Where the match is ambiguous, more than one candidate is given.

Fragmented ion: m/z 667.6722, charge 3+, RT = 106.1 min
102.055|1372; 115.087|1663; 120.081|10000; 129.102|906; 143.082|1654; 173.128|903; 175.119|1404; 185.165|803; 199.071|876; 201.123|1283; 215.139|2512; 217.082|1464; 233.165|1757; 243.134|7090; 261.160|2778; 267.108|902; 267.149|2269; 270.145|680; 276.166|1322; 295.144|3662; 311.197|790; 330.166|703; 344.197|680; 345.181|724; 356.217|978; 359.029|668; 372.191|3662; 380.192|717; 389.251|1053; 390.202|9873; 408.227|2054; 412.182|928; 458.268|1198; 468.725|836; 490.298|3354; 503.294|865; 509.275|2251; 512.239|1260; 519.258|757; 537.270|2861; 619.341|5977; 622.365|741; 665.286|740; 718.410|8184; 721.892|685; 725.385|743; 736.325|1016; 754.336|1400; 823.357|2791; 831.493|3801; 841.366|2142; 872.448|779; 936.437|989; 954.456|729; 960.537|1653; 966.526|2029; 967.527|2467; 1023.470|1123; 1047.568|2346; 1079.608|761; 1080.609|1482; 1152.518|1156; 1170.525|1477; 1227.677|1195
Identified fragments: y1 = 175.119 | y2 = 276.166 | y3 = 389.251 | y4 = 490.298 | y5 = 619.341 | y6 = 718.410 | y7 = 831.493 | y8 = 960.537 | y9 = 1047.568 | b2 = 267.108 | b3 = 380.192 | b7 = 754.336 | b8 = 841.366 | b9 = 954.456 | b11 = 1170.525 | b6-H2O = 665.286 | b7-H2O = 736.325 | b8-H2O = 823.357 | b8-H2O²⁺ = 412.182 | b9-H2O = 936.437 | b9-H2O²⁺ = 468.725 | b10-H2O = 1023.470 | b10-H2O²⁺ = 512.239 | b11-H2O = 1152.518 | a1 = 102.055 | internal-LDT = 330.166
Likeliest peptide: EHLDTSASLSEIVETLTR, confident
Modified residues: none | Mass error: -5.7 ppm | Bond coverage: 13 of 17 | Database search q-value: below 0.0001 | From protein: Phenylalanine--tRNA ligase beta subunit (pheT, A0A3G8M413) | Position in protein: 10-27 | Residues whose order the peaks leave open: E1-H2, D4-A7

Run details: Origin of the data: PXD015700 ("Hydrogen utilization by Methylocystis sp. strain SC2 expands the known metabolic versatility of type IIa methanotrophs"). Taxonomy: Methylocystis hydrogenophila. Sample conditions: strain: SC2; material: cells. The digestion used trypsin. Data were collected on Q Exactive.